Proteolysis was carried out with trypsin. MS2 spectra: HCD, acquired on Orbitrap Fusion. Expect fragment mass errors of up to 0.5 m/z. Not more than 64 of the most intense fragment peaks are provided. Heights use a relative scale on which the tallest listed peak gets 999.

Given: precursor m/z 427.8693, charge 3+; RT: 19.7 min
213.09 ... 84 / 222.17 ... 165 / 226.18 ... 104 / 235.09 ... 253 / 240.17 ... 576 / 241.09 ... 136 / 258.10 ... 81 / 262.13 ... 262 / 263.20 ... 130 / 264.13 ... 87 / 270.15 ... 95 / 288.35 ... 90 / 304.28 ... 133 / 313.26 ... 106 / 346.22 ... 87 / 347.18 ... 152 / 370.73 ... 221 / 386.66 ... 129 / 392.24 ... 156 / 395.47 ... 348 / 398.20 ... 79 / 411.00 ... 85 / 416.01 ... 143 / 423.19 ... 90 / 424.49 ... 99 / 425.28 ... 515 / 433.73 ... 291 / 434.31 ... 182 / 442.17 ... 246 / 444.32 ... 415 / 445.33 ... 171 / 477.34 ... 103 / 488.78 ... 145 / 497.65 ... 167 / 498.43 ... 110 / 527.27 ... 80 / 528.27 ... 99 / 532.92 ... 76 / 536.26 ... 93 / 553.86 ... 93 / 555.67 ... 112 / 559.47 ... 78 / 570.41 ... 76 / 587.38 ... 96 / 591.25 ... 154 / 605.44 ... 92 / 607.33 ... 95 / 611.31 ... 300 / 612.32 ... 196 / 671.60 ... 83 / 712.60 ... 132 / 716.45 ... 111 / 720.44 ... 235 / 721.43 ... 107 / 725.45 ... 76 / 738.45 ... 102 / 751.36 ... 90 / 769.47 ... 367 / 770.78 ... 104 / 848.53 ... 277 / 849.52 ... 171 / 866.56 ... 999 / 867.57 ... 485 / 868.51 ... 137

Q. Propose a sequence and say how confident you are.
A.
1. GTEKPGTGEYDK (99%)

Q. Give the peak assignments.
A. 866.56 y8, 425.28 y3, 867.57 y8 iso1, 769.47 y7, 611.31 y5, 433.73 y8(2+), 262.13 y2, 270.15 b3-18, 536.26 y4-18, 398.20 b4-18, 559.47 b11-18(2+), 570.41 b6

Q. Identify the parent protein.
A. Peptide methionine sulfoxide reductase B5 (MSRB5, Q9ZS91), residues 31 to 42; number of other genes with the same peptide: 2.

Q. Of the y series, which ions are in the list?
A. y2, y3, y5, y7 and y8.

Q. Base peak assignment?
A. The peak at m/z 866.56 is assigned to y8, which represents the last 8 residues (PGTGEYDK), charge 1+.